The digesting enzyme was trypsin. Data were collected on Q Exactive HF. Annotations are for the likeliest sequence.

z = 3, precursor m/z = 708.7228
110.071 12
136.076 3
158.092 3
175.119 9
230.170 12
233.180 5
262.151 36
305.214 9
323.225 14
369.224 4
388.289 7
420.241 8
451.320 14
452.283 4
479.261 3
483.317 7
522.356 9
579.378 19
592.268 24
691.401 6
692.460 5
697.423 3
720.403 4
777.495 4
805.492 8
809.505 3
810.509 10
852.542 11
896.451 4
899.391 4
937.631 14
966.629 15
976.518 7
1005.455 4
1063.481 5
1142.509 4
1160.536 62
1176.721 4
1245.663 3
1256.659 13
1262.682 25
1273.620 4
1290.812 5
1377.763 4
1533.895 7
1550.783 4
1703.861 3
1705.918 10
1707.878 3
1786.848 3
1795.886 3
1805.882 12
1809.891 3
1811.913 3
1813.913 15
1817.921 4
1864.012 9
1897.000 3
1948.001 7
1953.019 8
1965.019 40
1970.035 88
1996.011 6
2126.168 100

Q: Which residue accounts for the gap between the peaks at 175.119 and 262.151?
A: The step is 87.032; serine (S) has residue mass 87.032 and matches it.

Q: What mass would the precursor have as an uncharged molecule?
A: Multiplying (m/z − 1.00728) by 3 gives a neutral mass of 2123.147 Da.

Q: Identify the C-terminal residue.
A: Arginine, R.

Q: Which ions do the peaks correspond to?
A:
| m/z | ion |
|---|---|
| 175.12 | y1 +R |
| 262.15 | y2 +S |
| 592.27 | y5 +SQD |
| 1005.46 | y9 |
| 420.24 | b1 +[TMTpro]-D |
| 852.54 | b2 +K[TMTpro] |
| 483.32 | b3^2+ +I |
| 1176.72 | b6 +PGG |
| 158.09 | y1-NH3 |
| 1142.51 | y11-NH3 |
| 937.63 | a3 |
| 305.21 | tag ion |

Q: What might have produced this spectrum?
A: [TMTpro]-DK[TMTpro]IPGGLQDSQDSR - 99%

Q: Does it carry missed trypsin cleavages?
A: The sequence shows 1: after K2.

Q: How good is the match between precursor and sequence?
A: Theory gives m/z 708.7229; the error is then -0.1 ppm.

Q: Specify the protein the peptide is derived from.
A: YLP motif-containing protein 1 (Ylpm1, A0A0G2JYQ3), residues 1075 to 1088.

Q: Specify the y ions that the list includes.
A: y1, y2, y5 and y9.